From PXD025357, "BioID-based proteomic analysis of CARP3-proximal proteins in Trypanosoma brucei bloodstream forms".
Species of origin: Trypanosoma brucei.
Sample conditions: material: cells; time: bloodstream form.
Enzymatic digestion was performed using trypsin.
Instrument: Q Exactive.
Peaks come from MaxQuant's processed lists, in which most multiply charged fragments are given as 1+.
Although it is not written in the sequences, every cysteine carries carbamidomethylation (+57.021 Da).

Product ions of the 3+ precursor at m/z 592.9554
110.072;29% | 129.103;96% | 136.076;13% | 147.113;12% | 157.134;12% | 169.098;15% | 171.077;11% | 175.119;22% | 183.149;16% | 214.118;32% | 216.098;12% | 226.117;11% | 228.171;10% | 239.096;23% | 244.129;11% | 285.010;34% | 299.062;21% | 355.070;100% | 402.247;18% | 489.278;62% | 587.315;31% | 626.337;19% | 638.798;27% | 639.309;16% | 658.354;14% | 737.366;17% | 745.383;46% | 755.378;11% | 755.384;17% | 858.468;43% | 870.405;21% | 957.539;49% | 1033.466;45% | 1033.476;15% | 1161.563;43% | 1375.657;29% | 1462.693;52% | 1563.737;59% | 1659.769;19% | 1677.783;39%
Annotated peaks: y1 +R at 175.119 | y4 +GAV at 402.247 | y5 +S at 489.278 | y6 +H at 626.337 | y7 +E at 755.378 | y8 +D at 870.405 | y9 +Y at 1033.466 | y10 +K at 1161.563 | y11++ +D at 638.798 | y12 +V at 1375.657 | y13 +S at 1462.693 | y14 +T at 1563.737 | y15 +N at 1677.783 | b2 +VN at 214.118 | y7-H2O at 737.366 | y15-H2O at 1659.769 | int. NT at 216.098 | int. DK at 244.129 | H immonium at 110.072 | Y immonium at 136.076
Match: VNTSVDKYDEHSGAVR
Reliability: 99%
Mods: none | Chemical formula: C74H117N23O28 | Error: +0.3 ppm | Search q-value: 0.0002 | Source protein: Coatomer subunit alpha (Tb04.5D20.570, Q57UT0) | Location: 40-55 | Precursor neutral mass: 1775.844 Da | Order not shown by the fragments: G13-V15